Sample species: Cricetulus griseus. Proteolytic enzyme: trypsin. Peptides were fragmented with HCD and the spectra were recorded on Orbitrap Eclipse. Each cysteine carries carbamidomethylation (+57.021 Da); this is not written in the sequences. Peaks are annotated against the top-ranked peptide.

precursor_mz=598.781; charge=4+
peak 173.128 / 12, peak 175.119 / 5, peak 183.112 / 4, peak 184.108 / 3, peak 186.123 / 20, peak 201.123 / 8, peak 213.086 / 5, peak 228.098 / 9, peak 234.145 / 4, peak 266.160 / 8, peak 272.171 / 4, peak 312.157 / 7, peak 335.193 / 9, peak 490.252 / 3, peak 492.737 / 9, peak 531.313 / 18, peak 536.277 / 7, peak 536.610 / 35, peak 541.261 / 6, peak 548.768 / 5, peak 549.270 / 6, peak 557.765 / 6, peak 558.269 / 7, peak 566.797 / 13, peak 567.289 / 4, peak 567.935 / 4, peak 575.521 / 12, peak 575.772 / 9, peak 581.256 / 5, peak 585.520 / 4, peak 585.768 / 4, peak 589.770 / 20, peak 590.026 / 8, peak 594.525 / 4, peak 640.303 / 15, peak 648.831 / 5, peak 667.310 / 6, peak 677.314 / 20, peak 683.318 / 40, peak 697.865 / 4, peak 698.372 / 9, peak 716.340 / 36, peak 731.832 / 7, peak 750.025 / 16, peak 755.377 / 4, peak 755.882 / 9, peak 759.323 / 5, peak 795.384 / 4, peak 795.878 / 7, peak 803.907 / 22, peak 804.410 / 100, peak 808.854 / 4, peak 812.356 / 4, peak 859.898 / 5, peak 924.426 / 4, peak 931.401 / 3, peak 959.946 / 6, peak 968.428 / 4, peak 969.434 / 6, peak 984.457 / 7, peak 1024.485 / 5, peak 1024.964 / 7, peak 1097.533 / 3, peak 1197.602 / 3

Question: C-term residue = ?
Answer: K = lysine.

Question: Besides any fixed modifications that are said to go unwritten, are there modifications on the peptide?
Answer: No modifications to list.

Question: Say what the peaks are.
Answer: y(2) 234.15, y(3) 335.19, y(5) 531.31, y(5)^2 266.16, y(12)^2 667.31, y(13)^2 731.83, y(14)^2 795.88, y(15)^2 859.90, y(16)^2 924.43, y(17)^2 959.95, y(17)^3 640.30, y(18)^2 1024.49, y(18)^3 683.32, y(19)^3 716.34, y(20)^3 750.03, b(17)^2 931.40, b(3)-H2O 228.10, precursor-NH3^4 594.53

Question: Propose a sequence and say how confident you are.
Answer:
1) GSTVEAEQKEDRSEDAEPVTSK, probability 99%